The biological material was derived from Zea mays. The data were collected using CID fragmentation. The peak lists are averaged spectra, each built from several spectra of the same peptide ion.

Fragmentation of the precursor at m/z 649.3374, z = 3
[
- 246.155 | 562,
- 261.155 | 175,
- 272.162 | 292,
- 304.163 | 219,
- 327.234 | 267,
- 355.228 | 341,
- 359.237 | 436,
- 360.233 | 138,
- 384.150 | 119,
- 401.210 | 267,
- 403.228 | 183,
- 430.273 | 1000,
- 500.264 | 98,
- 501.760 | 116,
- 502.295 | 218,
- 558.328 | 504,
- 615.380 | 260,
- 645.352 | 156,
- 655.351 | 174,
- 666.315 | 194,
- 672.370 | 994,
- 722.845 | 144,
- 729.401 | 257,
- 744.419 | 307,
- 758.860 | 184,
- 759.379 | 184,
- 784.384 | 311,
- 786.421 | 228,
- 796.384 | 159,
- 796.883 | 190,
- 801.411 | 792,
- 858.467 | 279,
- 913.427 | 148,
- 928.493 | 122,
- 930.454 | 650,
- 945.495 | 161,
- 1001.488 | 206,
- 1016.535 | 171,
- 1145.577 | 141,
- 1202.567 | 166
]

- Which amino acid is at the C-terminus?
  Residue: arginine (R).

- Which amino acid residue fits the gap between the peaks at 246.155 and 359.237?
  The spacing comes out at 113.082. That corresponds to leucine or isoleucine (L/I), residue mass 113.084.

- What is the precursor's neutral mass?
  1944.990 Da, calculated as (m/z − 1.00728) × 3.

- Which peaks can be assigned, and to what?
  246.155 = y2 +AR, 359.237 = y3 +I, 430.273 = y4 +A, 558.328 = y5 +Q, 672.370 = y6 +N, 801.411 = y7 +E, 401.210 = y7^2, 930.454 = y8 +E, 1001.488 = y9 +A, 1202.567 = y12 +GGS, 666.315 = y13^2 +E, 722.845 = y14^2 +L, 796.384 = y15^2 +F, 355.228 = b4, 502.295 = b5 +F, 615.380 = b6 +L, 744.419 = b7 +E, 858.467 = b9 +GG, 945.495 = b10 +S, 1016.535 = b11 +A, 1145.577 = b12 +E, 655.351 = y6-NH3, 784.384 = y7-NH3, 913.427 = y8-NH3, 327.234 = a4, 261.155 = FL internal, 304.163 = GVF internal, 403.228 = VGVF internal, 796.883 = y15^2+i

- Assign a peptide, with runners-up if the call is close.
  VVGVFLEGGSAEENQAIAR - 99%

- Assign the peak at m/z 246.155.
  The peak at m/z 246.155 is assigned to y2, which represents the last 2 residues (AR), charge 1+.

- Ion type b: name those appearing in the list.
  b4, b5, b6, b7, b9, b10, b11 and b12.

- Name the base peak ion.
  Peak at m/z 430.273, assigned y4: the last 4 residues (AIAR), charge 1+.

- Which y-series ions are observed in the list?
  y2, y3, y4, y5, y6, y7, y8, y9, y12, y13, y14 and y15.